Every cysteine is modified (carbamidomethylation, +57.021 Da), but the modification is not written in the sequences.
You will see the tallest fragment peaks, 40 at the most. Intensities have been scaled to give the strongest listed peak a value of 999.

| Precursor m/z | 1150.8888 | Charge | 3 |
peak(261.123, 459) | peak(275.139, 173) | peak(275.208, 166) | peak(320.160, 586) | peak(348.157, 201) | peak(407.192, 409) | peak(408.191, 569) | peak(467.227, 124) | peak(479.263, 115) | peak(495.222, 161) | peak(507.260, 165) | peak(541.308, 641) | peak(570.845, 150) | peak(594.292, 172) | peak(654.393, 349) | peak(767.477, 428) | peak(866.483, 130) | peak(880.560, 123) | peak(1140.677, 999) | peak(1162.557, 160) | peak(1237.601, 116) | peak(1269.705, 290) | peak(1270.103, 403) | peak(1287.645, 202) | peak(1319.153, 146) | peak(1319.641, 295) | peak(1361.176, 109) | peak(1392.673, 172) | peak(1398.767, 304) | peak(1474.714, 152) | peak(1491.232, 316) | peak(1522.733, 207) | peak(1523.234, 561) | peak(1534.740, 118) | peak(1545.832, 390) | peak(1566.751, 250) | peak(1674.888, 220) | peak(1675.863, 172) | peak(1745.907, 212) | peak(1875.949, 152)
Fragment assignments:
mz,ion
261.123,int PY
275.208,y2
320.160,b3
348.157,int SPY
407.192,b4
408.191,int PYF
495.222,int SPYF
507.260,int PYFV
541.308,y4
570.845,y9++
654.393,y5
767.477,y6
880.560,y7
1140.677,y9
1392.673,y23++
1398.767,y11
1522.733,y25++
1523.234,y25++ iso1
1545.832,y12
1745.907,y14
What it could be:
- GYVSPYFVTNTEAM[Oxidation]EAEFEEPYILIHEKK (99%)
Chemical formula: C159H232N34O50S
Calculated monoisotopic mass: 3449.6377 Da
Precursor mass error: +2.0 ppm
Matched intensity: 66%
Cleavages seen: 12 of 28
Neutral mass: 3449.645 Da

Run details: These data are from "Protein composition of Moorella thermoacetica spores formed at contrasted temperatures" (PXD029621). Taxon: Moorella thermoacetica ATCC 39073. Experimental condition: strain: ATCC 39073; material: spores; treatment: sporulation at 55 °C; medium: meat liver agar; extract: total spore protein extract. Peptides were produced with trypsin as the protease. The mass spectrometer used was Exactive Plus, with HCD as the fragmentation method.